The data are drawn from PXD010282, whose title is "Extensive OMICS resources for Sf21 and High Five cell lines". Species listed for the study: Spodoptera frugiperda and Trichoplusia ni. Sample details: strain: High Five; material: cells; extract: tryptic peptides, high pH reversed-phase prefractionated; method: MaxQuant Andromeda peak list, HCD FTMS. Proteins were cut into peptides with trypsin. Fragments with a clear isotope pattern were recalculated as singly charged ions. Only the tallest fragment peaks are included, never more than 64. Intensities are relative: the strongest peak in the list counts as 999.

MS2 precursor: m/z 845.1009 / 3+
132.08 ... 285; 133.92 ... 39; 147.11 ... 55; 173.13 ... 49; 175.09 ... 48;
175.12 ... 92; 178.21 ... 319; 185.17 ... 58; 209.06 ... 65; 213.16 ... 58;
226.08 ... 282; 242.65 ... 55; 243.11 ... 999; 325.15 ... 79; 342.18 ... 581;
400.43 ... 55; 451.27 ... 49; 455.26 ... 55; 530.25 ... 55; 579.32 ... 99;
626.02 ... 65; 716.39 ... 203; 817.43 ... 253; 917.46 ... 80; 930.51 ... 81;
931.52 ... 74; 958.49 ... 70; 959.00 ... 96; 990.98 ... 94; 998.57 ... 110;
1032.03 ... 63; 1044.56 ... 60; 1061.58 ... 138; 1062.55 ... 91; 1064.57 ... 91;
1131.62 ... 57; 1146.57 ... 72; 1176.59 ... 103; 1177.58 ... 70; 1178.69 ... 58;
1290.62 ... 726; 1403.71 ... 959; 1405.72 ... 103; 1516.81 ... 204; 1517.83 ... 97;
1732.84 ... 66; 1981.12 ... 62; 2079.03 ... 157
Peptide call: NQVIVM[Oxidation]TSQILNDMLTHQYIR (almost certain, 99%)
PTMs: oxidation on M6
Formula: C109H181N31O34S2
Calculated mass: 2532.2829 Da
Error: -0.8 ppm
Matched intensity: 67%
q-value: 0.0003
Observed mass: 2532.281 Da
Fragment assignments: b2 243.11, y11 1403.71, y10 1290.62, b3 342.18, b2-NH3 226.08, y6 817.43, y12 1516.81, y5 716.39, y17 2079.03, y8 1061.58, y9 1176.59, y4 579.32, y1 175.12, y7 930.51, b3-NH3 325.15, int. VI 213.16, int. VI-CO 185.17, b4 455.26, y3 451.27